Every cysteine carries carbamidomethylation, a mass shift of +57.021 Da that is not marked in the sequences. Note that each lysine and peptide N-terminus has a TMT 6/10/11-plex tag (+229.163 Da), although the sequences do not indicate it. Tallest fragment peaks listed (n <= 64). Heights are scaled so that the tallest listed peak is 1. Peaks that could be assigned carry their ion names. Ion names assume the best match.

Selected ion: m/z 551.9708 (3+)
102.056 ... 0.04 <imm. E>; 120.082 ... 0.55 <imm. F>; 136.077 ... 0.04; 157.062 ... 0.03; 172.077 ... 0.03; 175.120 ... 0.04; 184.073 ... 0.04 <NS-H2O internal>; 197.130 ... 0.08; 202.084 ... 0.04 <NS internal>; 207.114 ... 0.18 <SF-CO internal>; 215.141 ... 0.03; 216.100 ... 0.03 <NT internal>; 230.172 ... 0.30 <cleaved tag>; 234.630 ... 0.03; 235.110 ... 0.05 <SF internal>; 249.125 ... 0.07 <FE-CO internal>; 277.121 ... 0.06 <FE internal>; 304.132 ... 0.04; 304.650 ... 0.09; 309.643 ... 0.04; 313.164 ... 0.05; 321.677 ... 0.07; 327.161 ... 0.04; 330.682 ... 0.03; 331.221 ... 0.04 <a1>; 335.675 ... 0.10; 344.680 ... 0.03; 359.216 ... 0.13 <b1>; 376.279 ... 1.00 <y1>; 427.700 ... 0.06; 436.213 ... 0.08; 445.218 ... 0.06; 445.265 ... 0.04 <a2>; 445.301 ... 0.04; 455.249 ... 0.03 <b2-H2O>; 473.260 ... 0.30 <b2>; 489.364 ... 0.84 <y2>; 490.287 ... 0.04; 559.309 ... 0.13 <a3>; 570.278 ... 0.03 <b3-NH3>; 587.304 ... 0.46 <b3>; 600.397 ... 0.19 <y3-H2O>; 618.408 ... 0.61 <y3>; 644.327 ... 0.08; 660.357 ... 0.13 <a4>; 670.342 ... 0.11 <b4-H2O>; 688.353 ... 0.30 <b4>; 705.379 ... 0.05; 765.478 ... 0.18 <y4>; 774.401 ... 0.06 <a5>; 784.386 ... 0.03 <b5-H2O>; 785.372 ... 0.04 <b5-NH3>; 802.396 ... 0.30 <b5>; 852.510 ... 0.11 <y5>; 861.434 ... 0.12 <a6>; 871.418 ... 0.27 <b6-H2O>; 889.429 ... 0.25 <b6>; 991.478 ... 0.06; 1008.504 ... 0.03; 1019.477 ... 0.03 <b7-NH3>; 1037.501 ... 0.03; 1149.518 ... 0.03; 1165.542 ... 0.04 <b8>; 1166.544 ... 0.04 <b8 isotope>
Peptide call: ENNTNSFEIK
Estimated probability: 99%
Modifications: only the fixed ones; Calculated mass: 1652.8775 Da; Mass error: +7.9 ppm; Share of listed intensity explained: 84%; Cleavages seen: 9 of 9; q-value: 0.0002; Observed mass: 1652.891 Da; Order not shown by the fragments: none

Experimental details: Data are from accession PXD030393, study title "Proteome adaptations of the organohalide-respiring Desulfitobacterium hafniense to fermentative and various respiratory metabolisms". The sample is from Desulfitobacterium hafniense DCB-2. Recorded for this sample: strain: DCB-2; material: cells; extract: OFF-Gel peptide fraction; fraction: 02. The protein sample was treated with trypsin for digestion. Mass spectrometer: Orbitrap Fusion Lumos. Fragmentation method: HCD.